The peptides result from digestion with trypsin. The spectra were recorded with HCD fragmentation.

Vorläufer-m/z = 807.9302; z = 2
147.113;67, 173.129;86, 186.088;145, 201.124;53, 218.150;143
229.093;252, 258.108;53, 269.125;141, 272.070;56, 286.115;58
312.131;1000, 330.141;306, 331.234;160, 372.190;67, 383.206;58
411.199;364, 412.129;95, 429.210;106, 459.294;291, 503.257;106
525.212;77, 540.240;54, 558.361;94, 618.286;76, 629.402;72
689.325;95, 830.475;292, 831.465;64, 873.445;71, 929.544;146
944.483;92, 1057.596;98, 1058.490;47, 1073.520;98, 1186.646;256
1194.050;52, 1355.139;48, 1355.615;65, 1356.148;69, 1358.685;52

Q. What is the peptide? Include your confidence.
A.
1. [Carbamyl]-GQTVEQVSNAVGALAK [very strong]

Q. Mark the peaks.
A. b(3)-18 (312.131), b(4)-18 (411.199), b(3) (330.141), y(9) (830.475), y(5) (459.294), y(12) (1186.646), b(2) (229.093), y(3) (331.234), y(10) (929.544), int(NA) (186.088), y(2) (218.150), b(4) (429.210), y(11) (1057.596), y(6) (558.361), y(7) (629.402), int(VSNA) (372.190), y(1) (147.113), b(5)-18 (540.240), int(EQ) (258.108), y(2)-17 (201.124)

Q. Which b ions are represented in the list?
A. b2, b3 and b4.